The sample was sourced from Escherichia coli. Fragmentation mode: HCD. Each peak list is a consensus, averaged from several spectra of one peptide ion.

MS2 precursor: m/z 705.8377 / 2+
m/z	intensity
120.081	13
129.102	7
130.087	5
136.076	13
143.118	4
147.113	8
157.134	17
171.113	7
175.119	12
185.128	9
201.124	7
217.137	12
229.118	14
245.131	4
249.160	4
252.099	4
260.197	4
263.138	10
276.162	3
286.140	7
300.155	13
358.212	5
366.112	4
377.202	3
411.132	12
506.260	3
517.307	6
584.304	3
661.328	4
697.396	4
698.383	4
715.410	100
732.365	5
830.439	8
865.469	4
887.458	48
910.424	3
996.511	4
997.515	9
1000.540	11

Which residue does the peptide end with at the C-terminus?
R (arginine).

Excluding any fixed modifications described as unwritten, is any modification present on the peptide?
Yes, the peptide has nitration on Y1.

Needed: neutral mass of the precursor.
Computed: 1409.661 Da. Method: (m/z − 1.00728) × 2.

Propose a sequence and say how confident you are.
Y[Nitro]AMIGDPTGALTR [very high, 99%]

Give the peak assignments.
136.076 immonium Y, 143.118 internal IG-CO, 157.134 internal AL-CO, 171.113 internal IG, 175.119 y1, 185.128 internal AL, 217.137 internal MI-CO, 245.131 internal MI, 252.099 a2, 276.162 y2, 286.140 internal IGD, 358.212 y7++, 411.132 b3, 517.307 y5, 697.396 y7-H2O, 698.383 y7-NH3, 715.410 y7, 830.439 y8, 887.458 y9, 1000.540 y10

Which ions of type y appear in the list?
y1, y2, y5, y7, y8, y9 and y10.